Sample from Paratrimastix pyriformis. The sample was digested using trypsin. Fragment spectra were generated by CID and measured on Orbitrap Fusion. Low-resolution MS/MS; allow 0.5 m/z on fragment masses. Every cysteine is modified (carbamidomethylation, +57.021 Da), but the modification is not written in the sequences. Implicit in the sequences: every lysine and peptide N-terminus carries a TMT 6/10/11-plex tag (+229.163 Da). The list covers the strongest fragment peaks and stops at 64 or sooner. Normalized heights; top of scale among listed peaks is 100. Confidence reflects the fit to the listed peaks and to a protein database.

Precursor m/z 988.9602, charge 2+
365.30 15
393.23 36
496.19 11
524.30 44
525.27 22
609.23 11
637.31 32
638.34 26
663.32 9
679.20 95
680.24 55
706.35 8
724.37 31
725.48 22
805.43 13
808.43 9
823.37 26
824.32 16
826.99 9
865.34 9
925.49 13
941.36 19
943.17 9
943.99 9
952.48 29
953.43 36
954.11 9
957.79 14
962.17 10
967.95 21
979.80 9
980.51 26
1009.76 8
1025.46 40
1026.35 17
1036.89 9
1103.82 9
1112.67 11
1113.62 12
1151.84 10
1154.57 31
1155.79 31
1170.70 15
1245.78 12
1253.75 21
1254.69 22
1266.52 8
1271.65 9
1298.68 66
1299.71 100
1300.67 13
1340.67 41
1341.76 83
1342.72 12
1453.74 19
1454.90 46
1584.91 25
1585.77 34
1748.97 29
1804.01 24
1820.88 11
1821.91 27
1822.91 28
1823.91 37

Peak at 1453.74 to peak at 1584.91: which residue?
They sit 131.17 apart, and that matches methionine (M) (residue mass 131.04).

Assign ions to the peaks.
365.30 a1, 393.23 b1, 496.19 a2, 524.30 b2, 609.23 a3, 637.31 b3, 679.20 y5, 680.24 y5 isotope, 706.35 b4-H2O, 724.37 b4, 805.43 b5-H2O, 808.43 y6, 823.37 b5, 824.32 b5 isotope, 865.34 y7, 952.48 b6, 979.80 parent-H2O(2+), 1025.46 y8, 1026.35 y8 isotope, 1112.67 b7, 1154.57 y9, 1253.75 y10, 1298.68 b9, 1340.67 y11, 1453.74 y12, 1584.91 y13

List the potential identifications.
YMLSVECGEPFMER
Conf.: 0.99
Other contenders: none

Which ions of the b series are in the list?
b1, b2, b3, b4, b5, b6, b7 and b9.